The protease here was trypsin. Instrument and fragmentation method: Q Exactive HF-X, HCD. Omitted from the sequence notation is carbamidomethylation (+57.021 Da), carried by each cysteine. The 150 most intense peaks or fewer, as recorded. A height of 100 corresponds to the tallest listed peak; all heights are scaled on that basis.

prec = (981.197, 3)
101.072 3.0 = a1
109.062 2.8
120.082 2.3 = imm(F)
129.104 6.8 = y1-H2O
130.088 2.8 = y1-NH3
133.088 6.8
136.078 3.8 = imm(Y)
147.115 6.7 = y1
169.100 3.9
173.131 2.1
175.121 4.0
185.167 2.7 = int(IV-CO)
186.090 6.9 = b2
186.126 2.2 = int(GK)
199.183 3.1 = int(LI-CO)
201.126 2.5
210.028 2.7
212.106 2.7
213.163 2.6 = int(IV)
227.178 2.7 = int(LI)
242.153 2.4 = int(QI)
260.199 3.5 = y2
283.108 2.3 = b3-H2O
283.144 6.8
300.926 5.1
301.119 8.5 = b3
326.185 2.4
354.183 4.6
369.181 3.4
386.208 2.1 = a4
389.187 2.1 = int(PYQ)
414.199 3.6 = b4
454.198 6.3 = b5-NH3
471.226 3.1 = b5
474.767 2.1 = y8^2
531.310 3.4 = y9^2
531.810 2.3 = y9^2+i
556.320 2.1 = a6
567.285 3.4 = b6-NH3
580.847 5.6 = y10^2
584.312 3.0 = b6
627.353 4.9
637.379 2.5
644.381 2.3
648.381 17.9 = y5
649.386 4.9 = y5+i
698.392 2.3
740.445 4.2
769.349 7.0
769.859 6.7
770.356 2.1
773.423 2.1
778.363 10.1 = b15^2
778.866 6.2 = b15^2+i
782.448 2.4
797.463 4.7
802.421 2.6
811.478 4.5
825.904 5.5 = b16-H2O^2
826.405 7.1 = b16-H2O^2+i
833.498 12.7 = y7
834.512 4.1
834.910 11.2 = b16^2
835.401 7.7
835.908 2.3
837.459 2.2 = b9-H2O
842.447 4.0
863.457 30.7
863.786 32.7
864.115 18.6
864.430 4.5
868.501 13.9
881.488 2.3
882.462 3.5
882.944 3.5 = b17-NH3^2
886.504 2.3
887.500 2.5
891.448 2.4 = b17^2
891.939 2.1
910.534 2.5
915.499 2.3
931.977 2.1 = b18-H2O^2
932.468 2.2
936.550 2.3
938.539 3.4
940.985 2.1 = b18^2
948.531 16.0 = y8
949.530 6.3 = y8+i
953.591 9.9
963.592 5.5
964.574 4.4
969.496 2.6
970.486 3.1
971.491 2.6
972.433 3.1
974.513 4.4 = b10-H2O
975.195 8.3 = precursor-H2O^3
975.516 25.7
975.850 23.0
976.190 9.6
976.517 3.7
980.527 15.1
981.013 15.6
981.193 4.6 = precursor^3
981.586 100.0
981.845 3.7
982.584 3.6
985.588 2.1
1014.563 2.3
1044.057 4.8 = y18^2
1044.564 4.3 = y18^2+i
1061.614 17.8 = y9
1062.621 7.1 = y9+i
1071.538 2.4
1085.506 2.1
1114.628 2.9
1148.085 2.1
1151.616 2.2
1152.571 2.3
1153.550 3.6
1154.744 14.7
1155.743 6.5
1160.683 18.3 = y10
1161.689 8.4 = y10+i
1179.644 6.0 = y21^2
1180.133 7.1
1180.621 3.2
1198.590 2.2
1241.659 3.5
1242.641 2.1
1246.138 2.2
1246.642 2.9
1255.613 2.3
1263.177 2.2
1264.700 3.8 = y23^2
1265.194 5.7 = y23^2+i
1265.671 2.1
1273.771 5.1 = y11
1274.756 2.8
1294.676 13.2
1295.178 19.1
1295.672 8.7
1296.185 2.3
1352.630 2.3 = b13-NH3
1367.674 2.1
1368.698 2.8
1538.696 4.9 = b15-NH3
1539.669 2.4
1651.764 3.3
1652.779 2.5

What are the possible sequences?
QGDIGIGTLHDFDGELIVIDGKPYQIK, probability 99%

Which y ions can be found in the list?
y1, y2, y5, y7, y8, y9, y10, y11, y18, y21 and y23.

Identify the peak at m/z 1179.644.
The identity of the m/z 1179.644 peak is y21^2: the last 21 residues (GTLHDFDGELIVIDGKPYQIK), charge 2+.